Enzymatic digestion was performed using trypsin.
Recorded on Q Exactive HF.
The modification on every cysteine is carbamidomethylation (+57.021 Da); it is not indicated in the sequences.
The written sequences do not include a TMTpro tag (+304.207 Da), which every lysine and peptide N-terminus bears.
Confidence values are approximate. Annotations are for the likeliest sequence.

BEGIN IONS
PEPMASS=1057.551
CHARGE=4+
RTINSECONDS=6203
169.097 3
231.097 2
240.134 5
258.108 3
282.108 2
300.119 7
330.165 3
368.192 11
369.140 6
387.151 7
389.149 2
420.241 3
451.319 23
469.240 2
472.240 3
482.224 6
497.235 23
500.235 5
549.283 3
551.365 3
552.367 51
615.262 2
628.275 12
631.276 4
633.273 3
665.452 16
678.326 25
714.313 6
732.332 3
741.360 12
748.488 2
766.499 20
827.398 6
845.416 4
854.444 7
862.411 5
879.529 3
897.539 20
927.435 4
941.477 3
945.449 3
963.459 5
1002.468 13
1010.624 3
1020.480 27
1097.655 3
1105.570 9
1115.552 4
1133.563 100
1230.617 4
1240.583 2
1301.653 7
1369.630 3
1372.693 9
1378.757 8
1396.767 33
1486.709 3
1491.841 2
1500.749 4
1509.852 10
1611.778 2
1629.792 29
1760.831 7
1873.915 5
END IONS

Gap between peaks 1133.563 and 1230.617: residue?
A gap of 97.054 fits proline (P), residue mass 97.053.

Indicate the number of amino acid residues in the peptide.
34 residues.

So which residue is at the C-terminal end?
K (lysine).

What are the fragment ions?
b8 at 1133.563; y2 at 552.367; y10 at 1396.767; b13 at 1629.792; b7 at 1020.480; b3 at 678.326; int PAAQE at 497.235; y1 at 451.319; y4 at 766.499; y5 at 897.539; y3 at 665.452; b7-18 at 1002.468; int PAAQEM at 628.275; int PAAQ at 368.192; y11 at 1509.852; a8 at 1105.570; b11 at 1372.693; y10-18 at 1378.757; b10 at 1301.653; int PSDS at 387.151; b14 at 1760.831; int PSD at 300.119; b15 at 1873.915; b6 at 963.459; b5 at 862.411; int PAA at 240.134; int PSDSI at 500.235; b8-18 at 1115.552; b12 at 1500.749; b9 at 1230.617; int PSDSIM at 631.276; int PA at 169.097; int TEV at 330.165; y7 at 1097.655; y5-18 at 879.529; b2 at 549.283; b6-18 at 945.449; b1 at 420.241; int QE at 258.108; y6 at 1010.624; y4-18 at 748.488; int ET at 231.097; int PSD-18 at 282.108; y11-18 at 1491.841; int QEM at 389.149; b13-18 at 1611.778

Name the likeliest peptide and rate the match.
* DEEPSTGIPAAQEMLLSSETEVVLPSDSIMTLTK (confidence 0.99)

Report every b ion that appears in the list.
b1, b2, b3, b5, b6, b7, b8, b9, b10, b11, b12, b13, b14 and b15.